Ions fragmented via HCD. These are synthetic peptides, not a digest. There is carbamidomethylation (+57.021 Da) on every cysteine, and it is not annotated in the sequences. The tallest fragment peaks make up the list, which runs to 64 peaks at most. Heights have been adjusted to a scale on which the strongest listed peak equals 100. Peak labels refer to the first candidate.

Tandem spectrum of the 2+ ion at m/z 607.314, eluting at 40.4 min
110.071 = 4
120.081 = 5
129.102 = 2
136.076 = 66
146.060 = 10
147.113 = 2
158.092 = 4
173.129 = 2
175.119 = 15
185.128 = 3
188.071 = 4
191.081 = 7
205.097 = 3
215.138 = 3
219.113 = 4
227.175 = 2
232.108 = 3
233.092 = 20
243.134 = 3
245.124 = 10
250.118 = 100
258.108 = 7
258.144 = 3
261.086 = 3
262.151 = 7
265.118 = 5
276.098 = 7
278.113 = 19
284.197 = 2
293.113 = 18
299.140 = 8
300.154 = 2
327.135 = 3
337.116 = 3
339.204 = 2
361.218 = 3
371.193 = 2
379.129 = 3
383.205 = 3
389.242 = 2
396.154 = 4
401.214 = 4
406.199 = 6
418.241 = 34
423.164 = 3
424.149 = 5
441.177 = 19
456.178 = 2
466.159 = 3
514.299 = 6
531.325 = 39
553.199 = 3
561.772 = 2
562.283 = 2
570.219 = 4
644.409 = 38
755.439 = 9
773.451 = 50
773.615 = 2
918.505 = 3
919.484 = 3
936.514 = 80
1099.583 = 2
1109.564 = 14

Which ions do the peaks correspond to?
136.08 → imm(Y)
158.09 → y(1)-NH3
175.12 → y(1)
215.14 → int(EI-CO)
227.18 → int(IL)
243.13 → int(EI)
245.12 → y(2)-NH3
250.12 → a(2)
261.09 → b(2)-NH3
262.15 → y(2)
265.12 → int(YE-CO)
278.11 → b(2)
284.20 → int(ILG)
293.11 → int(YE)
299.14 → int(YY-CO)
327.14 → int(YY)
361.22 → y(3)
401.21 → y(4)-NH3
406.20 → int(YEI)
418.24 → y(4)
423.16 → b(3)-H2O
424.15 → b(3)-NH3
441.18 → b(3)
456.18 → int(YYE)
514.30 → y(5)-NH3
531.33 → y(5)
570.22 → b(4)
644.41 → y(6)
755.44 → y(7)-H2O
773.45 → y(7)
918.51 → y(8)-H2O
919.48 → y(8)-NH3
936.51 → y(8)
1099.58 → y(9)

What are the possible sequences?
NYYEILGVSR
Confidence: 0.99